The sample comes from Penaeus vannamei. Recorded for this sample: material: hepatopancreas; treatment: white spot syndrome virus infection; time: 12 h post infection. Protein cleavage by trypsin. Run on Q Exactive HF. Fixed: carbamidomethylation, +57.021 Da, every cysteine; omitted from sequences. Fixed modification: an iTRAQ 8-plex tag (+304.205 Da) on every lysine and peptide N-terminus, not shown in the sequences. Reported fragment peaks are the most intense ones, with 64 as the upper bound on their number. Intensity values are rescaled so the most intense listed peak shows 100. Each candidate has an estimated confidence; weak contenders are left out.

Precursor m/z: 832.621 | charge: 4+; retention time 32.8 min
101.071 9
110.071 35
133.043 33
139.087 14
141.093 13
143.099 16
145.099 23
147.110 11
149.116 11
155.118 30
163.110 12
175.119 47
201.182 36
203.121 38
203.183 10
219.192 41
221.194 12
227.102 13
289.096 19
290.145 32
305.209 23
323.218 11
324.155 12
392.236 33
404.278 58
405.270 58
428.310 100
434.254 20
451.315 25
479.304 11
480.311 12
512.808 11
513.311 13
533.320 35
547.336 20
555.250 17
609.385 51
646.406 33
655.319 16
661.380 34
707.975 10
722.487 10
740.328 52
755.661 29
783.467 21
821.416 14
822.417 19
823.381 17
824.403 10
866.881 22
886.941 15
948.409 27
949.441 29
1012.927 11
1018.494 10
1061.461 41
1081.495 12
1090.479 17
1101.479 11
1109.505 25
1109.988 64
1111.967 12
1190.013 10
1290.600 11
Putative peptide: VEQCQCPPEYSGLSCEQCRPGYYR (very high, 99%)
Share of listed intensity explained: 34%
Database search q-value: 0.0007
Protein: Putative basement membrane-specific heparan sulfate proteoglycan core protein isoform X11 (C7M84_005268, A0A3R7SUV3)
Neutral mass: 3326.455 Da
Peaks accounted for: 175.12 y1, 655.32 y5, 866.88 y14^2, 948.41 y15^2, 1012.93 y16^2, 1061.46 y17^2, 707.98 y17^3, 1109.99 y18^2, 740.33 y18^3, 1190.01 y19^2, 404.28 b1, 533.32 b2, 661.38 b3, 821.42 b4, 1109.51 b6, 1101.48 y18-NH3^2, 324.16 internal PPE, 101.07 immonium Q, 133.04 immonium C(cam)